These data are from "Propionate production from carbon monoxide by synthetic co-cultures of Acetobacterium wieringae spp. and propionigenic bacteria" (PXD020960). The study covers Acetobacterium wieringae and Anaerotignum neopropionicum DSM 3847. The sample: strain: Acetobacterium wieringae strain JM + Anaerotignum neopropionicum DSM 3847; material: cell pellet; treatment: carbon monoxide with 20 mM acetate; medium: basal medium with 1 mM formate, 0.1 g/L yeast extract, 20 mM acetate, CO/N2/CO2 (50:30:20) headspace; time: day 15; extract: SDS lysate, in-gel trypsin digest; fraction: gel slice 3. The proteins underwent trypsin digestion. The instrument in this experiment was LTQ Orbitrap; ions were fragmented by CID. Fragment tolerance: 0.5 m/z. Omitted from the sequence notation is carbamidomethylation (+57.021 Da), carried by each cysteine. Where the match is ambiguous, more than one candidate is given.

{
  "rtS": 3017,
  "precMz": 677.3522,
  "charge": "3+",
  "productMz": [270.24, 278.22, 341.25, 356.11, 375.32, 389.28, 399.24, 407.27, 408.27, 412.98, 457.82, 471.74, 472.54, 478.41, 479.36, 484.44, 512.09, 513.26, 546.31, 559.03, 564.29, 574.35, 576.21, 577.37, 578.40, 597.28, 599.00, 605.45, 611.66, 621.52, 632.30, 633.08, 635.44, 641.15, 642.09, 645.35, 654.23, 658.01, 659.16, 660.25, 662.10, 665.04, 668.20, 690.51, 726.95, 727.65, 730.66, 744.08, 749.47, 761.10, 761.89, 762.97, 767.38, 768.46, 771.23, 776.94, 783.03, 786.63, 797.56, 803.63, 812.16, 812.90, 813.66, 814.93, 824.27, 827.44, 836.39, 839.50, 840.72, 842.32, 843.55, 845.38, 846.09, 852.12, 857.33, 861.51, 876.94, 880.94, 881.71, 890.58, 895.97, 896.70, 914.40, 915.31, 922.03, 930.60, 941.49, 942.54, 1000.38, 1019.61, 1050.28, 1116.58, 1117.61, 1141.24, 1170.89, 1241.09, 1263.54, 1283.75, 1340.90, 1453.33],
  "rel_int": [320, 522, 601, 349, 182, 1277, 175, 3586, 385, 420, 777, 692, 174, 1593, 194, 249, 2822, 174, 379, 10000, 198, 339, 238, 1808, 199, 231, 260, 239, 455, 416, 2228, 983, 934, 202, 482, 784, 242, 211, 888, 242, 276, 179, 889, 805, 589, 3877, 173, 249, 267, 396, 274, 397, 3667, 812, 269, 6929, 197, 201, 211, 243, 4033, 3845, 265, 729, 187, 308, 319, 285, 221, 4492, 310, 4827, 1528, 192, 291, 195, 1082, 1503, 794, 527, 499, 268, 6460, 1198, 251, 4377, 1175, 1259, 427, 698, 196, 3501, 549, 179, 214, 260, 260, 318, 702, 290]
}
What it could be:
  VAVAPESLFPEEALVAEMK (confidence 0.99)
Mods: none
Chemical formula: C92H148N20O29S
Precursor error: -4.6 ppm
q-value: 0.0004
Annotation: 270.24: b3+; 278.22: y2+; 341.25: b4+; 389.28: y3-H2O+; 407.27: y3+; 408.27: y3+ M+1; 457.82: b9++; 478.41: y4+; 479.36: y4+ M+1; 559.03: y10++; 577.37: y5+; 578.40: y5+ M+1; 632.30: y11++; 635.44: b12++; 690.51: y6+; 727.65: b14++; 749.47: b8-H2O+; 767.38: b8+; 768.46: b8+ M+1; 776.94: b15++; 812.16: b16++; 845.38: y15++; 876.94: b17++; 880.94: y16++; 890.58: y8+; 914.40: b9+; 915.31: b9+ M+1; 930.60: y17++; 942.54: b18++; 1019.61: y9+; 1116.58: y10+; 1117.61: y10+ M+1; 1263.54: y11+; 1340.90: b13+